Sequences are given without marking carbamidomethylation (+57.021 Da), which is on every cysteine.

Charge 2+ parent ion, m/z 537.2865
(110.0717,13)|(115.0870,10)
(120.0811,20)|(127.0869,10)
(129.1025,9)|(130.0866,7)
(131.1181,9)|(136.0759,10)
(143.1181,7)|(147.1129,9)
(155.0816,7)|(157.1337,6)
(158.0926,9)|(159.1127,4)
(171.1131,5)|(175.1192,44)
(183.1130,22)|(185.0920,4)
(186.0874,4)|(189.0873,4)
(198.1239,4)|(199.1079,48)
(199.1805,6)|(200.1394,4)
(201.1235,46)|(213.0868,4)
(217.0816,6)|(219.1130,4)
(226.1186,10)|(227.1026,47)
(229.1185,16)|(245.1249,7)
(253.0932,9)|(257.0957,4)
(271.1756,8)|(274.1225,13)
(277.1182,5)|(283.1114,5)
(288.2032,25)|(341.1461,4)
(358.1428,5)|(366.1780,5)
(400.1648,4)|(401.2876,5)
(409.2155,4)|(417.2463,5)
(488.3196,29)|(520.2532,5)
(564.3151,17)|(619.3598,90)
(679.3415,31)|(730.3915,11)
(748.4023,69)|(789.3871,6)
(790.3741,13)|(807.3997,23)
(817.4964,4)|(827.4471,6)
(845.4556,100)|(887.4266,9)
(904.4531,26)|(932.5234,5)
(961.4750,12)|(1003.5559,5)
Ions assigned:
y1 +R 175.1192
y2 +L 288.2032
y3 +L 401.2876
y4 +S 488.3196
y5 +M 619.3598
y6 +E 748.4023
y7 +P 845.4556
b2 +LD 229.1185
y1-17 158.0926
y2-17 271.1756
y6-18 730.3915
y7-18 827.4471
a2 201.1235
internal DP-28 185.0920
internal PE-28 199.1079
internal DP 213.0868
internal PE 227.1026
internal PEM 358.1428
Possible sequences: {"LDPEMSLLR": "very high"}
Chemical formula: C46H80N12O15S | Theoretical neutral mass: 1072.5587 Da | Observed mass: 1072.558 Da

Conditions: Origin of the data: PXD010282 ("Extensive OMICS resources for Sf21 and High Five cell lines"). The study covers Spodoptera frugiperda and Trichoplusia ni. Sample details: strain: Sf21; material: cells; extract: tryptic peptides, high pH reversed-phase prefractionated; method: MaxQuant Andromeda peak list, HCD FTMS. The proteins had been digested by trypsin. Multiply charged fragments may be listed at their singly charged m/z, since the data were charge-deconvoluted.